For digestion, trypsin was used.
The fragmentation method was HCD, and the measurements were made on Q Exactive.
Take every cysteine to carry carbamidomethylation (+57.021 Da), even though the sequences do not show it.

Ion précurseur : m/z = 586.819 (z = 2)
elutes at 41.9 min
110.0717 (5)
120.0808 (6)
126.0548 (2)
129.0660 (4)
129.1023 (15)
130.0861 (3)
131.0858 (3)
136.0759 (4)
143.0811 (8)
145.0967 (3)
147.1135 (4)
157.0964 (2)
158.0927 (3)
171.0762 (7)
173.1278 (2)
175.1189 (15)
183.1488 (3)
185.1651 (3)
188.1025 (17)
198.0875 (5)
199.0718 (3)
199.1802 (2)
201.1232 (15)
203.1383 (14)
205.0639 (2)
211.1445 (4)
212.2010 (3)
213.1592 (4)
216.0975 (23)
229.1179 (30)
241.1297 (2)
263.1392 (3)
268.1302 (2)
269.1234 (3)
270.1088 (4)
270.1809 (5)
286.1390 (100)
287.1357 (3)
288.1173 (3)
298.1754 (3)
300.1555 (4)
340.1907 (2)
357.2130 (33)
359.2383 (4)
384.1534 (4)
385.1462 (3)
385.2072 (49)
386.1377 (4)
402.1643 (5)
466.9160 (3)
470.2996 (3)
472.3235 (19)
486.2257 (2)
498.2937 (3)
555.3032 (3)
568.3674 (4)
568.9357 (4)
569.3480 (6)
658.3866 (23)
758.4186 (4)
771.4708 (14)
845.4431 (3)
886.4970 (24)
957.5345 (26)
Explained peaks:
y1: 175.1189
y3: 359.2383
y4: 472.3235
y6: 658.3866
y7: 771.4708
y8: 886.4970
y9: 957.5345
b2: 216.0975
b3: 287.1357
b4: 402.1643
y1-NH3: 158.0927
b2-H2O: 198.0875
b2-NH3: 199.0718
b3-H2O: 269.1234
b3-NH3: 270.1088
b4-H2O: 384.1534
a2: 188.1025
int(TAD): 288.1173
int(ADL): 300.1555
Putative peptide: NTADLADIALR
Assignment confidence: very strong
Monoisotopic mass: 1171.6197 Da
Explained intensity: 34%
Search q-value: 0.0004
Observed mass: 1171.623 Da